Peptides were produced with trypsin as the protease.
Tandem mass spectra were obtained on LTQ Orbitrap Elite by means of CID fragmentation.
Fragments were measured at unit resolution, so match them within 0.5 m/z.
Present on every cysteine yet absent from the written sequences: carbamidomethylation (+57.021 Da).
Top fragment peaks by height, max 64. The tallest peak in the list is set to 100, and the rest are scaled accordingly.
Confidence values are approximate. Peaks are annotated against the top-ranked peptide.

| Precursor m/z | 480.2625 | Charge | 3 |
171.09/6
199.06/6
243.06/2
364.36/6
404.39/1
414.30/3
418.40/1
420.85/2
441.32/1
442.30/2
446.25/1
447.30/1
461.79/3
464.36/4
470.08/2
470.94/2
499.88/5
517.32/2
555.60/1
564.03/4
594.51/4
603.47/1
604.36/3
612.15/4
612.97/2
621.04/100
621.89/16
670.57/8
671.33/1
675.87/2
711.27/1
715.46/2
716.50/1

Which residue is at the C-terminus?
The residue is arginine (R).

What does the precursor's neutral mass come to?
1437.766 Da, calculated as (m/z − 1.00728) × 3.

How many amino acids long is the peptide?
13 residues.

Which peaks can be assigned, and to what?
604.36 (y5), 464.36 (y8++), 499.88 (y9++), 564.03 (y10++), 621.04 (y11++), 670.57 (y12++), 199.06 (b2), 461.79 (b9++), 171.09 (a2)

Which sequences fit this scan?
VVNQASHVSAK[Acetyl]TR
Confidence: high

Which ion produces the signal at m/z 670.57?
What appears at m/z 670.57 is y12++, namely the last 12 residues (VNQASHVSAKTR), charge 2+.

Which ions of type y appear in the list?
y5, y8, y9, y10, y11 and y12.

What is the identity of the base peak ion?
At m/z 621.04: y11++, corresponding to the last 11 residues (NQASHVSAKTR), charge 2+.

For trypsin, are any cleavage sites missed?
Count: 0.